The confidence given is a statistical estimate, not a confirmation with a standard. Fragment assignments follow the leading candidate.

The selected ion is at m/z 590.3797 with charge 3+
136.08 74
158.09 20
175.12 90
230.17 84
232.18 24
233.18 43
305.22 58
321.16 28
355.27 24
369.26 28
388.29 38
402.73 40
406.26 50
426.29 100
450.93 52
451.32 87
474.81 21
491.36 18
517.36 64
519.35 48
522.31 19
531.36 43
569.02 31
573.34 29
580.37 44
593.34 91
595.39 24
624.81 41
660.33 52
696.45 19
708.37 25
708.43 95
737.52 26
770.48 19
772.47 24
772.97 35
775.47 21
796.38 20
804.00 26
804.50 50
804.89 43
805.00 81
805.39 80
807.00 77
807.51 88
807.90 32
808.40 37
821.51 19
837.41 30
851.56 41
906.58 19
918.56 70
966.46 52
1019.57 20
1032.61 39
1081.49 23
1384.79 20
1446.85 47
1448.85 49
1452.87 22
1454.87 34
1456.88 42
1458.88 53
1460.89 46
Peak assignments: 451.32 is y1 +K[TMTpro] | 580.37 is y2 +E | 708.43 is y3 +Q | 821.51 is y4 +I | 918.56 is y5 +P | 1032.61 is y6 +N | 737.52 is b1 +[TMTpro]-K[TMTpro] | 369.26 is b1++ | 851.56 is b2 +N | 426.29 is b2++ | 474.81 is b3++ +P | 531.36 is b4++ +I | 595.39 is b5++ +Q | 305.22 is intact tag
Ranked matches:
1. [TMTpro]-K[TMTpro]NPIQEK[TMTpro] (near certain)
Molecular formula: C61[13C]21H140N14[15N]6O21
Precursor mass error: +8.1 ppm
Cleavages seen: 6 of 6
Source protein: Activating signal cointegrator 1 complex subunit 1 (Ascc1, Q9D8Z1)
Precursor neutral mass: 1768.117 Da
Residues whose order the peaks leave open: none

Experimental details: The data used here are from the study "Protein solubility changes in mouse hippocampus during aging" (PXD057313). Species sampled: Mus musculus. Hippocampal tissue fractions run on short gels, in-gel trypsin digestion, TMT18-plex labelling, pooled, basic pH RP fractionation, nano C18 90 min gradient LC-MS/MS on Orbitrap Exploris 480, data-dependent HCD. Sample details: run type: fraction series; material: hippocampus; fraction: 13. Cleavage enzyme: trypsin. Peptides were fragmented with HCD and the spectra were recorded on Orbitrap Exploris 480.